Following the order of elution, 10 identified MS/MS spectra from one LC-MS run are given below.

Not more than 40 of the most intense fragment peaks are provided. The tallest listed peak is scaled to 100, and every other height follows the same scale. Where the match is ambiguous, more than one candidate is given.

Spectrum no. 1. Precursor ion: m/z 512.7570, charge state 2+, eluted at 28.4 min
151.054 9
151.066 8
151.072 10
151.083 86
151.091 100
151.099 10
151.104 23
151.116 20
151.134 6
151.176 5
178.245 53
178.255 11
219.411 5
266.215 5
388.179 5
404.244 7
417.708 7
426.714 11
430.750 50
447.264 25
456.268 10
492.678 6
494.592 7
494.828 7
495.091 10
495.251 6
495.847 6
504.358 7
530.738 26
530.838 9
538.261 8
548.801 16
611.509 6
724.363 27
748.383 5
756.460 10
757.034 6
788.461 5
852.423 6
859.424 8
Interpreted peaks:
| m/z | ion |
|---|---|
| 495.251 | y4 |
| 724.363 | y6 +QT |
| 852.423 | y7 +Q |
| 426.714 | y7 2+ |
| 859.424 | b8 |
| 417.708 | y7-H2O 2+ |
Possible identities:
1. TAQQTKNSF, 0.90
Matched intensity: 10%
Observed mass: 1023.499 Da

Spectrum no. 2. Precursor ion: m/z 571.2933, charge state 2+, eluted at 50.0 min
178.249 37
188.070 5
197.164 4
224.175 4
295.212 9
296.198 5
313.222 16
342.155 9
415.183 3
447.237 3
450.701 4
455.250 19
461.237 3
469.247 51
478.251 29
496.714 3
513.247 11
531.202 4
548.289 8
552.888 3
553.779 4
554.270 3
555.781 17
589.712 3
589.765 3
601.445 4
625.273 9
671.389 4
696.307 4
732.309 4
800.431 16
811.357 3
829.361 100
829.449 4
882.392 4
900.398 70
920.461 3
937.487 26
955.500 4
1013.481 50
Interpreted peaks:
| m/z | ion |
|---|---|
| 342.155 | y2 +HW |
| 732.309 | y5 +FNE |
| 829.361 | y6 +P |
| 415.183 | y6 2+ |
| 900.398 | y7 +A |
| 450.701 | y7 2+ |
| 1013.481 | y8 +L |
| 313.222 | b3 +KLA |
| 671.389 | b6 +PFN |
| 800.431 | b7 +E |
| 937.487 | b8 +H |
| 469.247 | b8 2+ |
| 811.357 | y6-H2O |
| 882.392 | y7-H2O |
| 224.175 | b2-H2O |
| 295.212 | b3-H2O |
| 296.198 | b3-NH3 |
| 920.461 | b8-NH3 |
| 625.273 | internal PFNEH |
Possible identities:
1. KLAPFNEHW, 0.99
Matched intensity: 69%
Observed mass: 1140.572 Da

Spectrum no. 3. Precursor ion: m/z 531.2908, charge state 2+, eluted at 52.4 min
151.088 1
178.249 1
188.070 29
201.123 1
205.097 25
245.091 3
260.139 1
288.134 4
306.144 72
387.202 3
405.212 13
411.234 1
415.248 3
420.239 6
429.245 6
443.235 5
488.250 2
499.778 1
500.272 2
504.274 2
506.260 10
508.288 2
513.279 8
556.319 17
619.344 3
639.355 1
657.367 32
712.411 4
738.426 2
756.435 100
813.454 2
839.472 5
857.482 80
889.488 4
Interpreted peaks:
| m/z | ion |
|---|---|
| 205.097 | y1 +W |
| 306.144 | y2 +T |
| 405.212 | y3 +V |
| 506.260 | y4 +T |
| 619.344 | y5 +I |
| 889.488 | y7 +NR |
| 443.235 | b4 |
| 556.319 | b5 +I |
| 657.367 | b6 +T |
| 756.435 | b7 +V |
| 857.482 | b8 +T |
| 429.245 | b8 2+ |
| 288.134 | y2-H2O |
| 387.202 | y3-H2O |
| 488.250 | y4-H2O |
| 639.355 | b6-H2O |
| 738.426 | b7-H2O |
| 839.472 | b8-H2O |
| 420.239 | b8-H2O 2+ |
| 201.123 | internal TV |
Possible identities:
1. ATNRITVTW, 0.99
Matched intensity: 87%
Observed mass: 1060.567 Da

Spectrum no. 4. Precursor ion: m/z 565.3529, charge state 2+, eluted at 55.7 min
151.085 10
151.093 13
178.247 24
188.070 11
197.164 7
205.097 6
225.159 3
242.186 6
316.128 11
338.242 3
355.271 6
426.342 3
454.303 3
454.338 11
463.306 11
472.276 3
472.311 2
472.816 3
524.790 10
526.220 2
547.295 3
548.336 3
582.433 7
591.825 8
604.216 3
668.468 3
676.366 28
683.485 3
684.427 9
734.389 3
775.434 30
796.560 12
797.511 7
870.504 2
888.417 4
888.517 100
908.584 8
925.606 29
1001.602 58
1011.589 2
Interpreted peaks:
| m/z | ion |
|---|---|
| 205.097 | y1 +W |
| 676.366 | y5 |
| 775.434 | y6 +V |
| 888.517 | y7 +L |
| 1001.602 | y8 +I |
| 242.186 | b2 +KI |
| 355.271 | b3 +L |
| 454.338 | b4 +V |
| 582.433 | b5 +K |
| 683.485 | b6 +T |
| 796.560 | b7 +L |
| 925.606 | b8 +E |
| 463.306 | b8 2+ |
| 316.128 | y2-H2O |
| 870.504 | y7-H2O |
| 225.159 | b2-NH3 |
| 338.242 | b3-NH3 |
| 908.584 | b8-NH3 |
| 454.303 | b8-H2O 2+ |
| 426.342 | a4 |
| 472.276 | internal KTLE |
Possible identities:
1. KILVKTLEW, 0.99
Matched intensity: 73%
Observed mass: 1128.691 Da

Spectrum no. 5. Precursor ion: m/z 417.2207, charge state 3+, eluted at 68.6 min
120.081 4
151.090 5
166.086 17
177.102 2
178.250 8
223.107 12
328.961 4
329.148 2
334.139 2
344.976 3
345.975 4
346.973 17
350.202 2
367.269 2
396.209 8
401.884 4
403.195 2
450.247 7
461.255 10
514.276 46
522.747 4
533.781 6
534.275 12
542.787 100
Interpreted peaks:
| m/z | ion |
|---|---|
| 166.086 | y1 +F |
| 223.107 | y2 +G |
| 450.247 | b7 2+ |
| 514.276 | b8 2+ +Q |
| 542.787 | b9 2+ +G |
| 334.139 | y3-NH3 |
| 533.781 | b9-H2O 2+ |
| 534.275 | b9-NH3 2+ |
| 120.081 | imm(F) |
Possible identities:
1. RTFHFPLQGF, 0.90
Matched intensity: 73%
Observed mass: 1248.640 Da

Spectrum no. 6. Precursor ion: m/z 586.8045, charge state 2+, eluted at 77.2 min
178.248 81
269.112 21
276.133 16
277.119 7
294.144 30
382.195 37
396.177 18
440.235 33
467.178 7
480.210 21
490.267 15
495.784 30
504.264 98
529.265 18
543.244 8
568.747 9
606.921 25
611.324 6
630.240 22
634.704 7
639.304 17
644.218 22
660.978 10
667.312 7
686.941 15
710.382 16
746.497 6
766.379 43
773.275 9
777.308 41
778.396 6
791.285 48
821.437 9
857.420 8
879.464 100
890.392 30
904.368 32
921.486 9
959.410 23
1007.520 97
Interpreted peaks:
| m/z | ion |
|---|---|
| 294.144 | y2 +QF |
| 667.312 | b5 |
| 766.379 | b6 +V |
| 879.464 | b7 +L |
| 440.235 | b7 2+ |
| 1007.520 | b8 +Q |
| 504.264 | b8 2+ |
| 276.133 | y2-H2O |
| 277.119 | y2-NH3 |
Possible identities:
1. KLYDM[Oxidation]VLQF, 0.99
Matched intensity: 41%
Observed mass: 1171.594 Da

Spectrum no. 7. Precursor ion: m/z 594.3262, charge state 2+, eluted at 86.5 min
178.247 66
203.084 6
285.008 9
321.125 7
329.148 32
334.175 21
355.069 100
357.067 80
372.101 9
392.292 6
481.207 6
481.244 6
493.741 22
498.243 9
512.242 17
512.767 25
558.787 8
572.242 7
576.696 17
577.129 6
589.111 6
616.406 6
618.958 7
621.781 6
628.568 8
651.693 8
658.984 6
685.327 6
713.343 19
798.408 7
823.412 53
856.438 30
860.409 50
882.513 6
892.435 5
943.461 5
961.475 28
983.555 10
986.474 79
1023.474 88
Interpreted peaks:
| m/z | ion |
|---|---|
| 572.242 | y4 |
| 685.327 | y5 +L |
| 798.408 | y6 +L |
| 961.475 | y7 +Y |
| 481.244 | y7 2+ |
| 616.406 | b5 |
| 882.513 | b7 +EH |
| 983.555 | b8 +T |
| 943.461 | y7-H2O |
Possible identities:
1. LLYLLEHTW, 0.90
Matched intensity: 9%
Observed mass: 1186.638 Da

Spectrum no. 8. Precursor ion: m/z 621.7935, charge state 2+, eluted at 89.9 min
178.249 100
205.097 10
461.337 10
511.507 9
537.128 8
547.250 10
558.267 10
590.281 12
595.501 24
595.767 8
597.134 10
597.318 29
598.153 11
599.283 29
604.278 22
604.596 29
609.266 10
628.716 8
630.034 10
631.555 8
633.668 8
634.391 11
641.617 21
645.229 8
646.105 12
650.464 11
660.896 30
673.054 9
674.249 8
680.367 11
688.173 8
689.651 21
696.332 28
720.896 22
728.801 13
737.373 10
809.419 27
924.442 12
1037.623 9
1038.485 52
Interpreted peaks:
| m/z | ion |
|---|---|
| 205.097 | y1 +W |
| 547.250 | y4 +LDN |
| 696.332 | b6 |
| 809.419 | b7 +L |
| 924.442 | b8 +D |
| 1038.485 | b9 +N |
Possible identities:
1. KTGFDFLDNW, 0.90
Matched intensity: 20%
Observed mass: 1241.572 Da

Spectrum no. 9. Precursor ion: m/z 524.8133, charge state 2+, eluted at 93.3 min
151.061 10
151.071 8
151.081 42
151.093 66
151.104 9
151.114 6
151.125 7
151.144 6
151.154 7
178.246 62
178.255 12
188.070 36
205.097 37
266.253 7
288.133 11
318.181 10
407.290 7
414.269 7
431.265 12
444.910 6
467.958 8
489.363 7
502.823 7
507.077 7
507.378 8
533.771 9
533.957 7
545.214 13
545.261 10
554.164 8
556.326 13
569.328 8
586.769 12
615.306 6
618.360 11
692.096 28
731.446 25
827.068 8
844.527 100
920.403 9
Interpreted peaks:
| m/z | ion |
|---|---|
| 205.097 | y1 +W |
| 318.181 | y2 +L |
| 431.265 | y3 +L |
| 414.269 | b4 |
| 618.360 | b6 +GF |
| 731.446 | b7 +L |
| 844.527 | b8 +L |
Possible identities:
1. KTALGFLLW, 0.99
Matched intensity: 30%
Observed mass: 1047.612 Da

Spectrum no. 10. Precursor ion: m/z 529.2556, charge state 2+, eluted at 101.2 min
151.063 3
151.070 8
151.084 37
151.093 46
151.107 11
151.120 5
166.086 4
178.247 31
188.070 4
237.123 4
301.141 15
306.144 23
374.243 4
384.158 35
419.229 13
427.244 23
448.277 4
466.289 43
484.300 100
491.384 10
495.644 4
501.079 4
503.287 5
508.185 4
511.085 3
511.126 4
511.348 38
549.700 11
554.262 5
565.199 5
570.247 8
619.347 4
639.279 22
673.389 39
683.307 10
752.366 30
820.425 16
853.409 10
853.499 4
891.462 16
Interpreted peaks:
| m/z | ion |
|---|---|
| 306.144 | y2 +TW |
| 419.229 | y3 +I |
| 619.347 | y5 +SL |
| 639.279 | b6 |
| 752.366 | b7 +I |
| 853.409 | b8 +T |
| 508.185 | b5-H2O |
Possible identities:
1. GSM[Oxidation]FSLITW, 0.99
Matched intensity: 16%
Observed mass: 1056.497 Da
Further peaks fit a co-eluting peptide: IIFEGIM[Oxidation]AF, charge 2, m/z 528.77; its peaks: y1 166.086, y2 237.123, b3 374.243, y3 384.158, b4 503.287, y5 554.262, b6 673.389, y6 683.307, b7 820.425, b8 891.462

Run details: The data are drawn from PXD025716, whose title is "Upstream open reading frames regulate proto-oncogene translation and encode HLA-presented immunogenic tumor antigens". Organism of origin: Homo sapiens. Keep in mind that nobody digested this sample with a protease before measuring it. The technique used to fragment the peptides was CID.